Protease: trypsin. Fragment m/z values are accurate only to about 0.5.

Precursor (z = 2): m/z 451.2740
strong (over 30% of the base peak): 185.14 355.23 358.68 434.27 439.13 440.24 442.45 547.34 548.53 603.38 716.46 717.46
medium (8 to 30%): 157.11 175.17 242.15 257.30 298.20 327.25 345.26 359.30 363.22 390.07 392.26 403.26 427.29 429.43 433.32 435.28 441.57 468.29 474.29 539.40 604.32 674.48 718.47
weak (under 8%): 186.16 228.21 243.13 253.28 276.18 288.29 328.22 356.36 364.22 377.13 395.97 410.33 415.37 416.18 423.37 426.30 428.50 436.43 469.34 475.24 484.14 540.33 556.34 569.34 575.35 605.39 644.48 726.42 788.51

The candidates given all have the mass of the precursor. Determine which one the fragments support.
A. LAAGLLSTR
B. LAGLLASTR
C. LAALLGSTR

B

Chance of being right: 99%
Fragment matches: y1 = 175.17 | y2 = 276.18 | y3 = 363.22 | y4 = 434.27 | y5 = 547.34 | y7 = 717.46 | y7 2+ = 359.30 | y8 = 788.51 | b2 = 185.14 | b3 = 242.15 | b4 = 355.23 | b5 = 468.29 | b6 = 539.40 | y3-H2O = 345.26 | y4-H2O = 416.18 | a4 = 327.25 | a2 or y1-H2O = 157.11 | parent-H2O 2+ = 442.45 | b4 isotope = 356.36 | y3 isotope = 364.22 | y4 isotope = 435.28 | b5 isotope = 469.34 | b6 isotope = 540.33 | y7 isotope = 718.47